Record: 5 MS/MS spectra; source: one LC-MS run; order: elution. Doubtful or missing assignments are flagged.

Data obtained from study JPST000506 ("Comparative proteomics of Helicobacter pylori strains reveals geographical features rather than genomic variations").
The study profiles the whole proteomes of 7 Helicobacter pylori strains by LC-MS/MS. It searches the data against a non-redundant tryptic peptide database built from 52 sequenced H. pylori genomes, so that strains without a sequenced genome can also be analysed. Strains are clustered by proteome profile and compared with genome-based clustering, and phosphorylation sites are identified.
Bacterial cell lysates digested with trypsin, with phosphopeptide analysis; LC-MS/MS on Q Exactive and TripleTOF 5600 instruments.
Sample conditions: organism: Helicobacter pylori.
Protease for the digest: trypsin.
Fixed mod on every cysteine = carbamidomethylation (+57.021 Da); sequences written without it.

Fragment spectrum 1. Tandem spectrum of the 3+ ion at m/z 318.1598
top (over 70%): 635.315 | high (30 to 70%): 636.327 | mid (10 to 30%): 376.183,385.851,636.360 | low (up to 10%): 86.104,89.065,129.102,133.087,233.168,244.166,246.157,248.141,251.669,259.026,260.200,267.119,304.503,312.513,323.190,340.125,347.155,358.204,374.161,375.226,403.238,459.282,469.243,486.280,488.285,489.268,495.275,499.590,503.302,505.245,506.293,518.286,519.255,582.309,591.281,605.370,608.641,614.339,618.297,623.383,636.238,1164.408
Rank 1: not identified

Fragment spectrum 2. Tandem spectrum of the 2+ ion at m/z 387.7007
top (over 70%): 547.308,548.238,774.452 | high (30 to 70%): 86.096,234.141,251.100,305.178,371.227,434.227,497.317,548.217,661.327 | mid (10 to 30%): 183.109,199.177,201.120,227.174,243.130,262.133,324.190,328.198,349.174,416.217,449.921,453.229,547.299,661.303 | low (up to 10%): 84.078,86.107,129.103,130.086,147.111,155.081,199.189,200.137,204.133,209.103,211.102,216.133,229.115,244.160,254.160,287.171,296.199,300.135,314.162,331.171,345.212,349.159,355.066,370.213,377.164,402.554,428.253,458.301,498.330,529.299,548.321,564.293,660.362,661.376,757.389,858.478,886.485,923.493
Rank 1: ILGNDDK
Reliability: less likely
Identified fragments: imm L/I 86.096 | y1-H2O 129.103 | y1-NH3 130.086 | y1 147.111 | a2 199.177 | b2 227.174 | y2 262.133 | y3 377.164 | y5 548.238 | y6 661.327

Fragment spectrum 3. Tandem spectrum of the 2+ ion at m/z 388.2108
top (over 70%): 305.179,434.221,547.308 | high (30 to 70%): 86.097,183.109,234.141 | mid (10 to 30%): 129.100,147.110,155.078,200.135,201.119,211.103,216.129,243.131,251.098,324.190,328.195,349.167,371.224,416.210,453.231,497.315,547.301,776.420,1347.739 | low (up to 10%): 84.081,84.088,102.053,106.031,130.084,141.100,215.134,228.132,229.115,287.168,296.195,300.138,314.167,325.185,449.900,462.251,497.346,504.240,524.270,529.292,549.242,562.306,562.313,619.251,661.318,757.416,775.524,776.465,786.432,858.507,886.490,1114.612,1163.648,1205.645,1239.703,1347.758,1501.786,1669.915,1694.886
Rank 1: EVLEASK
Reliability: highly likely
Molecular formula: C33H58N8O13
Bonds covered: 5 of 6
Identified fragments: imm L/I 86.097 | a1 102.053 | y1-H2O 129.100 | y1-NH3 130.084 | y1 147.110 | a2 201.119 | b2-H2O 211.103 | y2-H2O 216.129 | b2 229.115 | y2 234.141 | LE internal 243.131 | y3-H2O 287.168 | y3 305.179 | LEA internal 314.167 | b3-H2O 324.190 | y4-H2O 416.210 | y4 434.221 | b4-H2O 453.231 | b5-H2O 524.270 | y5-H2O 529.292 | y5 547.308

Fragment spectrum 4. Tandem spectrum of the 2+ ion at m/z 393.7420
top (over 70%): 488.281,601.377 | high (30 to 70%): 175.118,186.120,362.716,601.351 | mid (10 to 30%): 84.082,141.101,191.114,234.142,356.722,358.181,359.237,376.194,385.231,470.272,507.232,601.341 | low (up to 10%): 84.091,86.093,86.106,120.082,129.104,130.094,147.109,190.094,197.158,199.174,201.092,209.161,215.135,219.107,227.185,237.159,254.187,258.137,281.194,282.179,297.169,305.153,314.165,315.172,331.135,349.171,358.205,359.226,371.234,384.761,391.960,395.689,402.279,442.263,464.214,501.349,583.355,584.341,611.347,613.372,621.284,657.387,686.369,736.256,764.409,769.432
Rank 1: unassigned

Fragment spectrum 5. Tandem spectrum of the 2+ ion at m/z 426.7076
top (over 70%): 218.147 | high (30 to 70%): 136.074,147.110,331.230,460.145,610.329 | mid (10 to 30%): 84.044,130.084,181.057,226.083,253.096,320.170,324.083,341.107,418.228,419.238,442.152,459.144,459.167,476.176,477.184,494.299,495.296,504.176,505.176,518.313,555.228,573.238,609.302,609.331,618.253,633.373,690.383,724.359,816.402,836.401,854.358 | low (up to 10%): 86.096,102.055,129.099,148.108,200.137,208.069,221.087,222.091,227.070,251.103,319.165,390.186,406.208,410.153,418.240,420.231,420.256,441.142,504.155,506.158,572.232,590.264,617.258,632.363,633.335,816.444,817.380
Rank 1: ENDYIAK
Reliability: highly likely
Molecular formula: C37H57N9O14
Bonds covered: 5 of 6
Identified fragments: imm E-H2O 84.044 | imm L/I 86.096 | a1 102.055 | y1-NH3 130.084 | imm Y 136.074 | y1 147.110 | y2-H2O 200.137 | y2 218.147 | b2-H2O 226.083 | b2-NH3 227.070 | y3 331.230 | b3-H2O 341.107 | y4 494.299 | b4-H2O 504.176 | y5 609.331 | b5-H2O 617.258